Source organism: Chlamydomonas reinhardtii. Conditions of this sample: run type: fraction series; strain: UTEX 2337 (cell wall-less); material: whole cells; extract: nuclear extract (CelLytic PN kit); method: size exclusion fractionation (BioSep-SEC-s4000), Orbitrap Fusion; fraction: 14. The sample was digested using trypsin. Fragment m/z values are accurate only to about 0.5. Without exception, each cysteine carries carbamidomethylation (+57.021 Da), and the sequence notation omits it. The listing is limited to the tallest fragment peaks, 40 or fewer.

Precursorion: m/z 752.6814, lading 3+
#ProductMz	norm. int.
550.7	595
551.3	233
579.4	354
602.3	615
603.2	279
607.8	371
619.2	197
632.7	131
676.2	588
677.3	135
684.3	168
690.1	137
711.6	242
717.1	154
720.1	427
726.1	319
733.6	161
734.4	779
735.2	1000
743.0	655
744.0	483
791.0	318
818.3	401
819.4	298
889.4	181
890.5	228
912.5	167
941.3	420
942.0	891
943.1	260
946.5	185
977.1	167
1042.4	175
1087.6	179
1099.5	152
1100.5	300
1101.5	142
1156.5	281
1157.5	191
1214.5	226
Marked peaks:
y11++ or b11++ 550.7
y12++ 579.4
y13++ 607.8
y4 619.2
y5 676.2
y5 isotope 677.3
b15++ 684.3
b16++ 720.1
b18++ 791.0
y7 818.3
y8 889.4
b20++ 912.5
y9 or y19++ 946.5
b21++ 977.1
b10 1042.4
b11 1099.5
y11 1100.5
y11 isotope 1101.5
b12 1156.5
y13 1214.5
Peptide call: VHGALMSCSVGGPGGAAAGWEER (prob. 0.99)
Modified residues: only the fixed ones | Molecular formula: C94H146N30O31S2 | Calculated mass: 2255.0212 Da | Precursor mass error: +0.5 ppm | Explained intensity: 42% | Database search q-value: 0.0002 | Taxon: Chlamydomonas reinhardtii